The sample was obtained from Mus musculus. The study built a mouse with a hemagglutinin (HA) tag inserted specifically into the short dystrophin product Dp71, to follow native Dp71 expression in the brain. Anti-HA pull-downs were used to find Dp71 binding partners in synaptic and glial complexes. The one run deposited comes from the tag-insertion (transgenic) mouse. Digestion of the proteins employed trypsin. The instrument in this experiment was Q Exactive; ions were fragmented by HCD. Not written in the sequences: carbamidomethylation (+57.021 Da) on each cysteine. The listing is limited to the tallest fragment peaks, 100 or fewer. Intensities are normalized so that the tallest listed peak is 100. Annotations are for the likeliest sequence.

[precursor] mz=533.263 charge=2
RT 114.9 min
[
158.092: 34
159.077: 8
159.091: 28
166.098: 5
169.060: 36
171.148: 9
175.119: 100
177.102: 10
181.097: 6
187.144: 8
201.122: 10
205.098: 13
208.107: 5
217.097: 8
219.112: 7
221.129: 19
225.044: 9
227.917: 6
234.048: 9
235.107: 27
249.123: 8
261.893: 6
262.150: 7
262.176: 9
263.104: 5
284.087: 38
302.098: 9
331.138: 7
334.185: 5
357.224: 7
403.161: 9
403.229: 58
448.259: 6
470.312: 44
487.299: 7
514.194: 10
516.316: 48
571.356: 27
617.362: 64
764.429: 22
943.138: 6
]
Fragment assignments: y1 = 175.119 | y3 = 403.229 | y4 = 516.316 | y5 = 617.362 | y6 = 764.429 | b3 = 302.098 | y1-NH3 = 158.092 | b2-H2O = 169.060 | b3-H2O = 284.087 | a2 = 159.077 | internal-FT-CO = 221.129 | internal-DF-CO = 235.107 | internal-FT = 249.123 | internal-DF = 263.104
Proposed peptide: EGDFTLS[Formyl]LR (confidence 0.90)
Share of listed intensity explained: 63% | Backbone bonds with an ion: 5 of 8 | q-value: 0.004 | Precursor neutral mass: 1064.511 Da